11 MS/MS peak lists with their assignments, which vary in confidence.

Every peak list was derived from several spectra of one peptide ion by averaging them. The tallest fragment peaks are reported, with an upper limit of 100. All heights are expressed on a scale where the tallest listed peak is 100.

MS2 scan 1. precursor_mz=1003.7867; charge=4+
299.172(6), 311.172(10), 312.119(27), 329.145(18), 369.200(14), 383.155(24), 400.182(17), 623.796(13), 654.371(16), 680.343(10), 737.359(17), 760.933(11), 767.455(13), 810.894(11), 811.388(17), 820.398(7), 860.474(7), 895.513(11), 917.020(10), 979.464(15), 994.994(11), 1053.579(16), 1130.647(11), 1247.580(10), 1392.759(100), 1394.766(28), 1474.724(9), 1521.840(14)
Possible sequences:
- QEAALGAGAAHSEALN[Deamidated]FIVNTILAQKPELSAQLTAIGHR, 0.80
- QEAALGAGAAHSEALNFIVN[Deamidated]TILAQKPELSAQLTAIGHR, 0.10
The doubt is over which residue is modified.
Organism: Escherichia coli
What each peak is (best match): 299.172 y8^3; 312.119 b3-NH3; 329.145 b3; 369.200 y3; 383.155 b4-NH3; 400.182 b4; 623.796 b14-H2O^2; 654.371 y6; 680.343 b8-H2O; 760.933 y14^2; 767.455 y7; 811.388 b17-H2O^2; 820.398 b17^2; 860.474 y16^2; 895.513 y8; 917.020 y17^2; 1053.579 y10; 1130.647 y21^2; 1247.580 b14-NH3; 1392.759 y13

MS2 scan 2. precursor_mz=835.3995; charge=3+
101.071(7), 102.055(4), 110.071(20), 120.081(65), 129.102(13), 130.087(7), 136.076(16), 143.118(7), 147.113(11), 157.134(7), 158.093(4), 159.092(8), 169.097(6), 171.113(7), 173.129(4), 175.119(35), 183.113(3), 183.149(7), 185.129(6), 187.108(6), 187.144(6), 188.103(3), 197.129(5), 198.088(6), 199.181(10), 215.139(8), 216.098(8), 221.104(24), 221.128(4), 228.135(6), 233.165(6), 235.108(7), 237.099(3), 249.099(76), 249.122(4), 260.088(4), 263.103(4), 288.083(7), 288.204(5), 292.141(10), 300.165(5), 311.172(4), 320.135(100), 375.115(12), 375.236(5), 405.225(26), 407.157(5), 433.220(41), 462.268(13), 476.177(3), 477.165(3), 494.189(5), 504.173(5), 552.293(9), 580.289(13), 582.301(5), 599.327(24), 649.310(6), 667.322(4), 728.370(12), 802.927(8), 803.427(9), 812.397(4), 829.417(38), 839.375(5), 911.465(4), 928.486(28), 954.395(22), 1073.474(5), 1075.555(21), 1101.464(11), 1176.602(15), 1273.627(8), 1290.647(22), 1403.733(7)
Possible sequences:
- Q[Gln->pyro-Glu]HALFSGDDFLNTFVTEHSSIR, 0.99
Matched intensity: 81%
Organism: Escherichia coli
What each peak is: 102.055 immonium E; 110.071 immonium H; 120.081 immonium F; 157.134 int AL-CO; 158.093 y1-NH3; 175.119 y1; 185.129 int AL; 188.103 int NT-CO; 198.088 int NT-H2O; 216.098 int NT; 221.104 a2; 221.128 int TF-CO; 228.135 int LN; 235.108 int FS; 249.099 b2; 249.122 int TF; 260.088 int SGD; 263.103 int DF; 288.083 int GDD; 288.204 y2; 292.141 a3; 300.165 y5^2; 320.135 b3; 375.115 int SGDD; 375.236 y3; 405.225 a4; 407.157 int FSGD; 433.220 b4; 462.268 y4; 552.293 a5; 580.289 b5; 582.301 y5-NH3; 599.327 y5; 649.310 b6-H2O; 667.322 b6; 728.370 y6; 812.397 y7-NH3; 829.417 y7; 839.375 b8; 911.465 y8-NH3; 928.486 y8; 954.395 b9; 1073.474 a10; 1075.555 y9; 1101.464 b10; 1176.602 y10; 1273.627 y11-NH3; 1290.647 y11; 1403.733 y12

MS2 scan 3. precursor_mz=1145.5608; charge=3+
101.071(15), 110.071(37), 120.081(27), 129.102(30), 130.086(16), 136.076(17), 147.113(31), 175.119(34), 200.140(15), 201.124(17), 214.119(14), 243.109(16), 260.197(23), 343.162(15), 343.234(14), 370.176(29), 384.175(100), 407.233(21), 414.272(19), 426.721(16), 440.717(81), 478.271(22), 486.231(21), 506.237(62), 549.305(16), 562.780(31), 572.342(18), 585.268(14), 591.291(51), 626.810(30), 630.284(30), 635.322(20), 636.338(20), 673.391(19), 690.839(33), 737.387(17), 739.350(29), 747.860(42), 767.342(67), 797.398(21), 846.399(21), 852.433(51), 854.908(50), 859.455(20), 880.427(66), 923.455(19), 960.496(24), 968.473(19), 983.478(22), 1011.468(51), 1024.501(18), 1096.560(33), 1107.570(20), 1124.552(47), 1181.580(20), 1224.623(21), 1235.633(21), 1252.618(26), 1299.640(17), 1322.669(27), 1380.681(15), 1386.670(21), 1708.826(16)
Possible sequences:
- REAEGSHIMLGAQNVDLNLSGAFTGETSAAM[Oxidation]LK, 0.99
Matched intensity: 90%
Organism: Escherichia coli
What each peak is: 101.071 immonium Q; 110.071 immonium H; 120.081 immonium F; 129.102 y1-H2O; 130.086 y1-NH3; 147.113 y1; 201.124 int LS; 214.119 int NV; 243.109 int QN; 260.197 y2; 343.162 int DLN; 343.234 y3-CH4SO; 384.175 b7^2; 407.233 y3; 414.272 y4-CH4SO; 440.717 b8^2; 478.271 y4; 486.231 b4; 506.237 b9^2; 549.305 y5; 562.780 b10^2; 572.342 y6-CH4SO; 591.291 b11^2; 626.810 b12^2; 630.284 b6; 636.338 y6; 673.391 y7-CH4SO; 690.839 b13^2; 737.387 y7; 739.350 b14-NH3^2; 747.860 b14^2; 767.342 b7; 797.398 b15^2; 846.399 b16-NH3^2; 852.433 a8; 854.908 b16^2; 859.455 y9-CH4SO; 880.427 b8; 923.455 y9; 960.496 y10-CH4SO; 968.473 b18^2; 983.478 a9; 1011.468 b9; 1024.501 y10; 1096.560 a10; 1107.570 y11-CH4SO; 1124.552 b10; 1181.580 b11; 1224.623 a12; 1235.633 y13-CH4SO; 1252.618 b12; 1322.669 y14-CH4SO; 1380.681 b13; 1386.670 y14

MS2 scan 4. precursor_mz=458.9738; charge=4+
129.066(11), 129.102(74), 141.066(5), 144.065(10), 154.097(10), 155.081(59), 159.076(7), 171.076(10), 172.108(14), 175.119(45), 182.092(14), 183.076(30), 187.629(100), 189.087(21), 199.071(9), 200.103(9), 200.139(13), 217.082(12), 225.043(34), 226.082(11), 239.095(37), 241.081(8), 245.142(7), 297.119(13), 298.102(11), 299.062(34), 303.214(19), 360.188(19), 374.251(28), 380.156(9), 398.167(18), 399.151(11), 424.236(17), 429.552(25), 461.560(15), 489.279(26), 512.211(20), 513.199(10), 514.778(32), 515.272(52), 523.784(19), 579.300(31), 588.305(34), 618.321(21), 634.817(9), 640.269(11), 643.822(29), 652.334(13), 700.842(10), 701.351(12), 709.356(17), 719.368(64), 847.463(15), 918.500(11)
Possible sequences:
- QADTNQEQAKTEDAKR, 0.99
Matched intensity: 69%
Organism: Escherichia coli
What each peak is: 172.108 a2; 175.119 y1; 182.092 b2-H2O; 183.076 b2-NH3; 187.629 y3^2; 189.087 int DT-CO; 199.071 int DT-H2O; 200.103 b2; 200.139 int AK; 217.082 int DT; 245.142 y4^2; 297.119 b3-H2O; 298.102 b3-NH3; 303.214 y2; 360.188 y6^2; 374.251 y3; 398.167 b4-H2O; 399.151 b4-NH3; 424.236 y7^2; 489.279 y4; 512.211 b5-H2O; 513.199 b5-NH3; 514.778 y9-H2O^2; 515.272 y9-NH3^2; 523.784 y9^2; 579.300 y10-H2O^2; 588.305 y10^2; 618.321 y5; 640.269 b6-H2O; 643.822 y11-NH3^2; 652.334 y11^2; 700.842 y12-NH3^2; 701.351 y6-H2O; 709.356 y12^2; 719.368 y6; 847.463 y7; 918.500 y8

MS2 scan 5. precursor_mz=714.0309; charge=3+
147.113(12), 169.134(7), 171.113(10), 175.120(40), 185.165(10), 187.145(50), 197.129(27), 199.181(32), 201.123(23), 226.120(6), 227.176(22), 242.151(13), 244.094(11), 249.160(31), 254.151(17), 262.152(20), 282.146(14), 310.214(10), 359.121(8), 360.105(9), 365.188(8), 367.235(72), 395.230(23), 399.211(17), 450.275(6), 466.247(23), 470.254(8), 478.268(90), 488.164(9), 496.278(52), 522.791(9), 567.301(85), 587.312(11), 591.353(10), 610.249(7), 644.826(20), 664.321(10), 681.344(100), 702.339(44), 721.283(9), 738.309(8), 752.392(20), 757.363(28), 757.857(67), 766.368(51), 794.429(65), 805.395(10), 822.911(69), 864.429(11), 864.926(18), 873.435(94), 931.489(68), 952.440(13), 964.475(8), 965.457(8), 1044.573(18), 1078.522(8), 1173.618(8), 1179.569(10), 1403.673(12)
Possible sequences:
- Q[Gln->pyro-Glu]GLITLQDDELHINPAHSR, 0.99
Matched intensity: 81%
Organism: Escherichia coli
What each peak is: 171.113 int GL; 175.120 y1; 199.181 int LI-CO; 227.176 int LI; 242.151 int LQ; 244.094 int QD; 254.151 a3; 262.152 y2; 282.146 b3; 359.121 int QDD; 360.105 int DDE; 367.235 a4; 395.230 b4; 399.211 y3; 466.247 y8^2; 478.268 b5-H2O; 488.164 int QDDE; 496.278 b5; 522.791 y9^2; 567.301 y5; 587.312 y10^2; 591.353 b6-H2O; 644.826 y11^2; 664.321 y6-NH3; 681.344 y6; 702.339 y12^2; 757.363 y13-H2O^2; 757.857 y13-NH3^2; 766.368 y13^2; 794.429 y7; 822.911 y14^2; 864.429 y15-H2O^2; 864.926 y15-NH3^2; 873.435 y15^2; 931.489 y8; 1044.573 y9; 1173.618 y10; 1403.673 y12

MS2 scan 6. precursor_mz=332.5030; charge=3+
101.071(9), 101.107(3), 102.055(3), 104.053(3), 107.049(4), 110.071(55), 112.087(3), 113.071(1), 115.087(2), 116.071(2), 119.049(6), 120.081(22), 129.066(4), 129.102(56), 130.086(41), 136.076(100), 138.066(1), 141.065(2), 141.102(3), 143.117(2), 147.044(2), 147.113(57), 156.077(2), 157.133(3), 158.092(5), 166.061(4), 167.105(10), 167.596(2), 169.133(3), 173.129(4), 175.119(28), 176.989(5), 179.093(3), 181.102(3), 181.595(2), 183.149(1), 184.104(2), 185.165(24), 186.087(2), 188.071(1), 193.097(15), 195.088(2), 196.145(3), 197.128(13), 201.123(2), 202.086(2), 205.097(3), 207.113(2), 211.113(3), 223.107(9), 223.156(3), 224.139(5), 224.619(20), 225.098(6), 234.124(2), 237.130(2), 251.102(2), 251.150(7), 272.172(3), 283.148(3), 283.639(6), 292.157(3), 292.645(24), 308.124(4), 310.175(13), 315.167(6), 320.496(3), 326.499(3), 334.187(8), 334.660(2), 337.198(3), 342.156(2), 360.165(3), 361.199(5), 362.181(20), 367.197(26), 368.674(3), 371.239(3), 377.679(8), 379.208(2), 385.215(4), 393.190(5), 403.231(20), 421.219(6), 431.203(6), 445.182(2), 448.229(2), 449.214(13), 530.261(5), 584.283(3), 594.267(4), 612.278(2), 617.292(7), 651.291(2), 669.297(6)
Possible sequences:
- QLHSYGYK, 0.99
Matched intensity: 61%
Organism: Escherichia coli
What each peak is: 101.071 a1; 101.107 immonium K; 110.071 immonium H; 129.102 y1-H2O; 130.086 y1-NH3; 136.076 immonium Y; 147.113 y1; 181.102 b3-H2O^2; 181.595 b3-NH3^2; 184.104 y3^2; 223.107 int SY-CO; 223.156 int LH-CO; 224.139 b2-H2O; 224.619 b4-H2O^2; 225.098 int HS; 251.102 int SY; 251.150 int LH; 308.124 int SYG; 310.175 y2; 326.499 parent-H2O^3; 334.660 b6-H2O^2; 361.199 b3-H2O; 362.181 b3-NH3; 367.197 y3; 368.674 y6-H2O^2; 377.679 y6^2; 379.208 b3; 445.182 int HSYG; 448.229 b4-H2O; 449.214 b4-NH3; 530.261 y4; 612.278 b5-NH3; 617.292 y5; 669.297 b6-NH3

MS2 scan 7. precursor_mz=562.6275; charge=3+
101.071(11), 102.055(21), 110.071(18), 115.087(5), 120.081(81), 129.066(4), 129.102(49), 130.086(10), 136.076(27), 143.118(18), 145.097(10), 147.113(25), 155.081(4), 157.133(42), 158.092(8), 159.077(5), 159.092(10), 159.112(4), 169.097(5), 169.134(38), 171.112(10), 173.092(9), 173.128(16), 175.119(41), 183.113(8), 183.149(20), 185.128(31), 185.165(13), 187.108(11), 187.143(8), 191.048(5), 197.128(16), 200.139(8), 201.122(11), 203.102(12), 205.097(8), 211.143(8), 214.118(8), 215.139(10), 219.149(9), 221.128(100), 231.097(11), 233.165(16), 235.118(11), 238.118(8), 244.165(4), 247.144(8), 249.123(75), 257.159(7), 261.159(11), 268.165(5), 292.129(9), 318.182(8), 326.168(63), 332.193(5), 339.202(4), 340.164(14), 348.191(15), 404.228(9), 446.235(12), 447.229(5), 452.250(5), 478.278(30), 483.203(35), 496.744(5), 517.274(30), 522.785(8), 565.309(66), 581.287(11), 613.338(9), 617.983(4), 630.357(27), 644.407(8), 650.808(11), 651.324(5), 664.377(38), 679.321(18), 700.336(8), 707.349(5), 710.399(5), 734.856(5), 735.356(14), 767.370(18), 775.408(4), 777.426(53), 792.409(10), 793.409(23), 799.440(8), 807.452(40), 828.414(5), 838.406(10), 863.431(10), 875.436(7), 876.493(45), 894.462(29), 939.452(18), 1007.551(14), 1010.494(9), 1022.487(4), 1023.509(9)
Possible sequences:
- PHTM[Oxidation]PVITEVSGFVR, 0.99
Matched intensity: 30%
Organism: Escherichia coli
What each peak is: 102.055 immonium E; 110.071 immonium H; 120.081 immonium F; 158.092 y1-NH3; 175.119 y1; 235.118 b2; 257.159 y2-NH3; 292.129 int SGF; 340.164 b6^2; 404.228 y3-NH3; 447.229 b8^2; 478.278 y4; 483.203 b4; 565.309 y5; 651.324 a6; 664.377 y6; 679.321 b6; 775.408 y7-H2O; 792.409 b7; 793.409 y7; 875.436 b8-H2O; 894.462 y8; 1007.551 y9; 1022.487 b9

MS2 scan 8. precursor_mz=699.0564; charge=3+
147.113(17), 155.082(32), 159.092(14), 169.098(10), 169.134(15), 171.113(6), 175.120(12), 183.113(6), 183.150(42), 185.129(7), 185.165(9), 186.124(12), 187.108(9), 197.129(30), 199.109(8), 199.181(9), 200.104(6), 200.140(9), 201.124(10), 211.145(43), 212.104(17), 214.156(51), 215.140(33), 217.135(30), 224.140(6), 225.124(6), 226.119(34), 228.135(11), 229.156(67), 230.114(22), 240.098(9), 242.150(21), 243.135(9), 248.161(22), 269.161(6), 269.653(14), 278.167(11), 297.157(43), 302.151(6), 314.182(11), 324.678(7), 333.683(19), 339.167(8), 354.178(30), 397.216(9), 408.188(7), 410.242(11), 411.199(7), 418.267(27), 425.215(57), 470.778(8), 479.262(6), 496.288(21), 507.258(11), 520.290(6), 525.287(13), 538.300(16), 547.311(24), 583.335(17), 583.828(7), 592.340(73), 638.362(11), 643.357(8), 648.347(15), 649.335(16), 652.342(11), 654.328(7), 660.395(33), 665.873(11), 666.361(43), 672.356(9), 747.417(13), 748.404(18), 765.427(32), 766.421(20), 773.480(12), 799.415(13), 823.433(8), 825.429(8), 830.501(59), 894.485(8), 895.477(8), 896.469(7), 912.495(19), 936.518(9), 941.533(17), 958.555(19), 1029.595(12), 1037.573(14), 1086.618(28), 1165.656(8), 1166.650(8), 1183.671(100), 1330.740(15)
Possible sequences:
- QIPAQQVFPGAQGLLEGLTK, 0.99
Matched intensity: 73%
What each peak is: 147.113 y1; 155.082 int PG; 169.098 int PA; 171.113 int GL; 183.150 int IP-CO; 197.129 int LT-H2O; 200.104 int AQ; 200.140 int QV-CO; 201.124 y4-NH3^2; 211.145 int IP; 214.156 a2; 215.140 int LT; 224.140 b2-H2O; 225.124 b2-NH3; 226.119 int PGA; 228.135 int QV; 242.150 b2; 243.135 int LE; 248.161 y2; 297.157 int PAQ; 302.151 int FPG; 354.178 int PGAQ; 410.242 b4; 411.199 int PGAQG; 418.267 y4; 425.215 int PAQQ; 470.778 y9-H2O^2; 520.290 b5-H2O; 538.300 b5; 547.311 y5; 583.335 y12-H2O^2; 583.828 y12-NH3^2; 592.340 y12^2; 638.362 a6; 648.347 b6-H2O; 649.335 b6-NH3; 660.395 y6; 665.873 y13^2; 666.361 b6; 747.417 b7-H2O; 748.404 b7-NH3; 765.427 b7; 766.421 b7 isotope; 773.480 y7; 830.501 y8; 894.485 b8-H2O; 895.477 b8-NH3; 896.469 b8-NH3 isotope; 912.495 b8; 941.533 y9-NH3; 958.555 y9; 1029.595 y10; 1086.618 y11; 1165.656 y12-H2O; 1166.650 y12-NH3; 1183.671 y12; 1330.740 y13

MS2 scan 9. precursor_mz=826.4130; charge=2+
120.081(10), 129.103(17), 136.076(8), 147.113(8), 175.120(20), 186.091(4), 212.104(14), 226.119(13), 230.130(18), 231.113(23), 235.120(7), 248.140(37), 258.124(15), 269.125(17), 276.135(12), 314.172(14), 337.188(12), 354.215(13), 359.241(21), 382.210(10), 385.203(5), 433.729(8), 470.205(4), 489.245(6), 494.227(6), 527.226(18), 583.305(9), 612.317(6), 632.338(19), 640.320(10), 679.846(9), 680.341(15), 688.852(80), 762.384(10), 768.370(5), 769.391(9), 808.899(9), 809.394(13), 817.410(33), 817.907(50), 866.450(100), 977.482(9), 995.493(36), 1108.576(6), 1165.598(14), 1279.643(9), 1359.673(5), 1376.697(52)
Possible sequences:
- QFPNGIEPHGTDALR, 0.99
Matched intensity: 81%
Organism: Escherichia coli
What each peak is: 120.081 immonium F; 175.120 y1; 212.104 int PN; 235.120 int PH; 248.140 a2; 258.124 b2-H2O; 269.125 int PNG; 276.135 b2; 359.241 y3; 382.210 int PNGI; 385.203 y7^2; 433.729 y8^2; 470.205 b4-NH3; 489.245 y9-H2O^2; 527.226 b5-NH3; 583.305 y11^2; 632.338 y6; 640.320 y12^2; 679.846 y13-H2O^2; 680.341 y13-NH3^2; 688.852 y13^2; 762.384 y14^2; 768.370 b7-H2O; 769.391 y7; 817.410 parent-H2O^2; 817.907 parent-NH3^2; 866.450 y8; 977.482 y9-H2O; 995.493 y9; 1108.576 y10; 1165.598 y11; 1279.643 y12; 1359.673 y13-NH3; 1376.697 y13

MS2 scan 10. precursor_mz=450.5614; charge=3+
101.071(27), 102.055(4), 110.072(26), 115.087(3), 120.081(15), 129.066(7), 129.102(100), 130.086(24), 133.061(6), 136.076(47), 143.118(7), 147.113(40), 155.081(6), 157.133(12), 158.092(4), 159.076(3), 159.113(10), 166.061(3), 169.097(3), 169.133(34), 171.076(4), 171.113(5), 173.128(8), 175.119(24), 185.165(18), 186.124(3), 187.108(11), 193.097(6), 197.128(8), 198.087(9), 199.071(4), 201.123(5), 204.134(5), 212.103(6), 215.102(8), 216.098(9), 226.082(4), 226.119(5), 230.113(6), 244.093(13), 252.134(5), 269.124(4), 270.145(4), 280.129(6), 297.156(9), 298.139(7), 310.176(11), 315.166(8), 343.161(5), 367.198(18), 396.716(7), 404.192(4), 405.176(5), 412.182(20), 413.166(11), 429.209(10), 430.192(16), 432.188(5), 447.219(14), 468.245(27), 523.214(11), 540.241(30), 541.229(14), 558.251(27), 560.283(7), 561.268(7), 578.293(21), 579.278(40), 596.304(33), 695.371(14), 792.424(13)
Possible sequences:
- QSVDQPVQTGYK, 0.99
Matched intensity: 73%
Organism: Escherichia coli
What each peak is: 101.071 a1; 129.102 y1-H2O; 130.086 y1-NH3; 136.076 immonium Y; 147.113 y1; 159.076 int TG; 159.113 int SV-CO; 169.097 int SV-H2O; 169.133 int PV-CO; 187.108 int SV; 197.128 int PV; 198.087 b2-H2O; 199.071 b2-NH3; 212.103 int QT-H2O; 215.102 int VD; 216.098 b2; 226.119 int QP; 230.113 int QT; 244.093 int DQ; 297.156 b3-H2O; 298.139 b3-NH3; 310.176 y2; 315.166 b3; 343.161 int VDQ; 367.198 y3; 396.716 y7^2; 412.182 b4-H2O; 413.166 b4-NH3; 430.192 b4; 468.245 y4; 540.241 b5-H2O; 541.229 b5-NH3; 558.251 b5; 578.293 y5-H2O; 579.278 y5-NH3; 596.304 y5; 695.371 y6; 792.424 y7

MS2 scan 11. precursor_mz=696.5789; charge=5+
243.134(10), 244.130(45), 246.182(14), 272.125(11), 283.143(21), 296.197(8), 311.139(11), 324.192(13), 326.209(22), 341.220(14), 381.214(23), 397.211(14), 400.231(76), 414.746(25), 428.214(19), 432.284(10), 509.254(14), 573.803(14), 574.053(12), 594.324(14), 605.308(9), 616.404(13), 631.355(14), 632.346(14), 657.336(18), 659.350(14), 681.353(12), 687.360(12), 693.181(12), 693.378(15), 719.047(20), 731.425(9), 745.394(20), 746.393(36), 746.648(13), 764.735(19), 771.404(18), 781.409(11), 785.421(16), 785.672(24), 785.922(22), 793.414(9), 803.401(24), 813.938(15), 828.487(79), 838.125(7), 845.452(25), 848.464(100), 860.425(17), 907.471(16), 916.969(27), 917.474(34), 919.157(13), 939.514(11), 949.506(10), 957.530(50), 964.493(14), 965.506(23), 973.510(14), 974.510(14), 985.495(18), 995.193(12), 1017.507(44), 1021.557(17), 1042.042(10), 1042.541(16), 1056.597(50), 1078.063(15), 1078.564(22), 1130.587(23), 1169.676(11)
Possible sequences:
- QVIGVDINQHAVDTINRGEIHIVEPDLASVVK, 0.90
Matched intensity: 30%
Organism: Escherichia coli
What each peak is: 246.182 y2; 272.125 int GVD; 324.192 b3-NH3; 341.220 b3; 381.214 b4-NH3; 397.211 int PDLA; 414.746 y8^2; 432.284 y4; 594.324 b6-H2O; 616.404 y6; 687.360 b19^3; 693.181 parent-NH3^5; 693.378 parent-NH3^5 isotope; 828.487 y8; 838.125 y23^3; 939.514 y9-H2O; 949.506 b9-H2O; 957.530 y9; 1056.597 y10; 1078.063 b20-H2O^2; 1078.564 b30^3; 1169.676 y11

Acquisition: In terms of species, the sample is from Escherichia coli. Peptides were fragmented with HCD.